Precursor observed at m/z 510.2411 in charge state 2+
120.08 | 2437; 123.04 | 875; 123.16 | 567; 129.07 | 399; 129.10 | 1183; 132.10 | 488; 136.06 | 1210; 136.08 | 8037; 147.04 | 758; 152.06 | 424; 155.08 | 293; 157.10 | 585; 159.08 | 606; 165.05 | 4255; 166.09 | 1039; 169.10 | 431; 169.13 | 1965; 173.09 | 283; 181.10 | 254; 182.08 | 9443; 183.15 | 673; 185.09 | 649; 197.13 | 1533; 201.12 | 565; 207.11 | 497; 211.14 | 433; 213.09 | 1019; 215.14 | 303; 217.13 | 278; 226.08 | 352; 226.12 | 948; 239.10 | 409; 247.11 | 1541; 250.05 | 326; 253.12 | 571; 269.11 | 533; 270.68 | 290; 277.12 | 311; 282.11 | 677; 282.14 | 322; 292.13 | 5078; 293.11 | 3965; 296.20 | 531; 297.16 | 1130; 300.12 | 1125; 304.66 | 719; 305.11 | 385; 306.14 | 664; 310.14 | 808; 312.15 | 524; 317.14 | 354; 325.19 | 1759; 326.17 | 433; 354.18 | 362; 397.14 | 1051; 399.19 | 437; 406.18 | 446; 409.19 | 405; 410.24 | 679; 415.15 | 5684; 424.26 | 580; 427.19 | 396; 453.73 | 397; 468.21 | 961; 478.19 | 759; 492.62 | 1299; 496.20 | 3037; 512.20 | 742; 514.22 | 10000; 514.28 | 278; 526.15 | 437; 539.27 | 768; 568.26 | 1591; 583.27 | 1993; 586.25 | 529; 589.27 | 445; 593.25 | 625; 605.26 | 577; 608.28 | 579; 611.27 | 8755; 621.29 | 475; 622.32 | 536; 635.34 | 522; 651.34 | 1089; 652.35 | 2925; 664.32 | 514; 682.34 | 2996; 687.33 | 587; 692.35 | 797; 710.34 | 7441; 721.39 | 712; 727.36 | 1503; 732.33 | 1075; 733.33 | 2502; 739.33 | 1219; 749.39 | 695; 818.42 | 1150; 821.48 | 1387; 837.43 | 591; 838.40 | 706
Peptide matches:
- VPDSDPVQY (0.95)
Mods: none
Chemical formula: C45H66N10O17
Calculated monoisotopic mass: 1018.4607 Da
Bond coverage: 7 of 8
Source protein: Melanoma-associated antigen E1 (MAGEE1, Q9HCI5)
Protein positions: 889-897
Order not shown by the fragments: V1-P2
Ion assignments: 136.08 is immonium Y | 169.13 is a2 | 182.08 is y1 | 185.09 is int PD-CO | 197.13 is b2 | 213.09 is int PD | 282.11 is int PDS-H2O | 292.13 is y2-H2O | 293.11 is y2-NH3 | 300.12 is int PDS | 310.14 is y2 | 312.15 is b3 | 325.19 is int PVQ | 399.19 is b4 | 415.15 is int PDSD | 496.20 is b5-H2O | 512.20 is int PDSDP | 514.22 is b5 | 583.27 is a6 | 593.25 is b6-H2O | 611.27 is b6 | 621.29 is y5 | 682.34 is a7 | 710.34 is b7 | 838.40 is b8

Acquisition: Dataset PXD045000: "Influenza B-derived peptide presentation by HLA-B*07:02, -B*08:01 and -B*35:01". Sample organism: Homo sapiens. Sample conditions: strain: C1R.B*35:01; material: B-lymphoblastoid cells; genotype: transfected with HLA-B*35:01; treatment: uninfected; extract: HLA class I peptides immunopurified with W6/32 antibody; fraction: pool 1. Digestion protocol: none (no protease). Data were collected on Q Exactive.